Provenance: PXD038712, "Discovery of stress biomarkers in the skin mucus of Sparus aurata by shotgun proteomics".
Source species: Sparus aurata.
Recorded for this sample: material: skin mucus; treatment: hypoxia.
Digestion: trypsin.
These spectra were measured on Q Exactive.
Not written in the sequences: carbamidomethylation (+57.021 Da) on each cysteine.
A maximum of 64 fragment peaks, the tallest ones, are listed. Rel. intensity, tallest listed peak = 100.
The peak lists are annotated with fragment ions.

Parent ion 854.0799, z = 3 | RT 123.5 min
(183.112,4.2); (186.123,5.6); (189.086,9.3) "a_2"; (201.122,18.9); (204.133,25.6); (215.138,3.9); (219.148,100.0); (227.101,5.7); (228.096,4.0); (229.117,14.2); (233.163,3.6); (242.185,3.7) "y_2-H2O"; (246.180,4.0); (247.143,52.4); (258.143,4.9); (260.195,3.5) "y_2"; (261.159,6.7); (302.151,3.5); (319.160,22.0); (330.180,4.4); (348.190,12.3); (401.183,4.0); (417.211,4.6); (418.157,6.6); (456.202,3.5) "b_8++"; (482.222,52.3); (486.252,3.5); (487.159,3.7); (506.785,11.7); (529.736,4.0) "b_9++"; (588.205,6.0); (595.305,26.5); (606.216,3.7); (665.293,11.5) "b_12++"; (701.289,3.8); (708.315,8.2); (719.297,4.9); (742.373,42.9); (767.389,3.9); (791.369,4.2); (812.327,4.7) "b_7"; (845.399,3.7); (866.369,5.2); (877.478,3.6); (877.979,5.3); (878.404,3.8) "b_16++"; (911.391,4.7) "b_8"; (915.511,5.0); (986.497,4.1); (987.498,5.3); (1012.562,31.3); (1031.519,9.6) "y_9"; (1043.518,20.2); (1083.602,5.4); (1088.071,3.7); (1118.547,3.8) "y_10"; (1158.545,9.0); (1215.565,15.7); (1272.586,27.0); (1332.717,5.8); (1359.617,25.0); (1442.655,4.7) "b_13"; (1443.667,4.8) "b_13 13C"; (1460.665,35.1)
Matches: {"DTSSHFHVFVGDLSPEITTDDIK": "90%"}
Modified residues: none
Molecular formula: C113H170N28O40
Calculated monoisotopic mass: 2559.2129 Da
Taxon: Sparus aurata
Observed mass: 2559.218 Da
Residues whose order the peaks leave open: D1-H7, V10-D12, P15-E16, I17-D21, I22-K23
Probably mixed in: FVTSGGDGMIFIYDGK (2+), giving y_2 204.133, b_2 247.143, y_3 319.160, b_3 348.190, y_4 482.222, y_5 595.305, y_6 742.373, y_8 986.497, y_9 1043.518, y_10 1158.545, y_11 1215.565, y_12 1272.586, y_13 1359.617, y_14 1460.665